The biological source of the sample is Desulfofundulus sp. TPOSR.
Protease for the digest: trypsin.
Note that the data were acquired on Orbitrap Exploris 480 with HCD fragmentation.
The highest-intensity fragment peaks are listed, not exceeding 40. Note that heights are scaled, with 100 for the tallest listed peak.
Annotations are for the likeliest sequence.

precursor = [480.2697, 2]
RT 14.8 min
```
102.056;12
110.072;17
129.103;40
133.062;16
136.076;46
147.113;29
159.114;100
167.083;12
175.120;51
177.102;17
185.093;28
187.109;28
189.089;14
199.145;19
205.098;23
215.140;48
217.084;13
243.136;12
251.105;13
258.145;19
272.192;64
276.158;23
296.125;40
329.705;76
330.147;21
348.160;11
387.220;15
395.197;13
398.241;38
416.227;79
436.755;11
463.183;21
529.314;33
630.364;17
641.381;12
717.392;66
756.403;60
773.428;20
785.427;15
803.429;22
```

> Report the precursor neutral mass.
The calculation (m/z − 1.00728) × 2 returns 958.525 Da.

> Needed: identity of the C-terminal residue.
That is arginine (R).

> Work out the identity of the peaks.
y1 +R	175.120
y4++ +LVR	272.192
y5++ +D	329.705
y6 +D	773.428
y6++	387.220
y7++ +V	436.755
b2 +SV	187.109
b7	785.427
y5-NH3	641.381
y6-NH3	756.403
a2	159.114

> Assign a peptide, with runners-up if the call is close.
SVDDLVRR (prob. 95%)

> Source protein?
Stage 0 sporulation protein A homolog (GFC01_10570, A0A6N7IRH8, Desulfofundulus thermobenzoicus), residues 191 to 198; it is shared, with other genes numbering 1.

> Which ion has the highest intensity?
The signal at m/z 159.114 is annotated a2: the first 2 residues (SV), charge 1+, minus CO.

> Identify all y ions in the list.
y1, y4, y5, y6 and y7.

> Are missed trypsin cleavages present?
It contains 1, located after R7.